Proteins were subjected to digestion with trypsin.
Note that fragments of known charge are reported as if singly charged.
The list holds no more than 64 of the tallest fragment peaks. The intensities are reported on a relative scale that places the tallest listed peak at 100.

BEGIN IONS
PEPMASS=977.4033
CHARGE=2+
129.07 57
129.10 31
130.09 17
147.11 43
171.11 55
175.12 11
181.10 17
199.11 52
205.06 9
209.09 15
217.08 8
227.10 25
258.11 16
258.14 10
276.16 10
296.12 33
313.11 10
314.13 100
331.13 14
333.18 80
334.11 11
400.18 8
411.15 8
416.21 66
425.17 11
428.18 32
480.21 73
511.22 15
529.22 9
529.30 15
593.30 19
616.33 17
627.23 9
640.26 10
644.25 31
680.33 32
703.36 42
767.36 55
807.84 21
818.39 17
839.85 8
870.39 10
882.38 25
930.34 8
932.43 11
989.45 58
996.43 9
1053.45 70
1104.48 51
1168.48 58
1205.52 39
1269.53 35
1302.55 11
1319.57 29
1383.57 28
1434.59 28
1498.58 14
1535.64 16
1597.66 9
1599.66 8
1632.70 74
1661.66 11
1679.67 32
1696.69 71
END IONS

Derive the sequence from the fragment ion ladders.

Given a precursor m/z of 977.4033 and a charge of 2+, the neutral mass equals 1952.792 Da.

y ions: C-terminus first, starting mass water plus a proton (19.018):
y1 147.11: +128.09 = K
y2 276.16: +129.05 = E
y3 333.18: +57.02 = G
y4 480.21: +147.03 = M(+15.99)
y5 593.30: +113.09 = L/I
y6 680.33: +87.03 = S
y7 767.36: +87.03 = S
y9 996.43: +229.07 = a gap, perhaps D + N
y10 1053.45: +57.02 = G
y11 1168.48: +115.03 = D
y12 1269.53: +101.05 = T
y13 1383.57: +114.04 = N
y14 1498.58: +115.01 = D
y16 1696.69: +198.11 = a gap, perhaps P + T
MH+ exceeds the last y ion by 257.11, corresponding to a gap, perhaps A + W, or E + Q

b series, read from the N-terminus, beginning at a proton (1.007):
b(n) 129.07: +128.06 = a gap, perhaps Q, or A + G
b(n) 258.11: +129.04 = E

What the steps support is <128.06>E<198.11>DNTDG<229.07>SSLM(ox)GEK; they leave the rest open. Read L as L or I.

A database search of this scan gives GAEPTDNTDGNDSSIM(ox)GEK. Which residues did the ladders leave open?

128.06 = GA (calculated 128.059)
198.11 = PT (calculated 198.100)
229.07 = ND (calculated 229.070)
Whole peptide: calculated 1952.791 Da, measured 1952.792.

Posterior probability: 0.99
Annotation: {"b2": 129.07, "y1-H2O": 129.10, "y1-NH3": 130.09, "y1": 147.11, "int. PT-CO": 171.11, "int. PT-H2O": 181.10, "int. PT": 199.11, "int. M(ox)G": 205.06, "int. EP-H2O": 209.09, "int. TD": 217.08, "int. EP": 227.10, "b3": 258.11, "y2-H2O": 258.14, "y2": 276.16, "int. PTD-H2O": 296.12, "int. TDN-H2O": 313.11, "int. PTD": 314.13, "int. TDN": 331.13, "y3": 333.18, "int. M(ox)GE": 334.11, "y4-CH4SO": 416.21, "int. PTDN": 428.18, "y4": 480.21, "int. PTDNT": 529.22, "y5-CH4SO": 529.30, "y5": 593.30, "y6-CH4SO": 616.33, "int. PTDNTD": 644.25, "y6": 680.33, "y7-CH4SO": 703.36, "y7": 767.36, "y8-CH4SO": 818.39, "y16-H2O(2+)": 839.85, "y9-CH4SO": 932.43, "y10-CH4SO": 989.45, "y9": 996.43, "y10": 1053.45, "y11-CH4SO": 1104.48, "y11": 1168.48, "y12-CH4SO": 1205.52, "y12": 1269.53, "y13-CH4SO": 1319.57, "y13": 1383.57, "y14-CH4SO": 1434.59, "y14": 1498.58, "y15-CH4SO": 1535.64, "y15": 1599.66, "y16-CH4SO": 1632.70, "y16-NH3": 1679.67, "y16": 1696.69}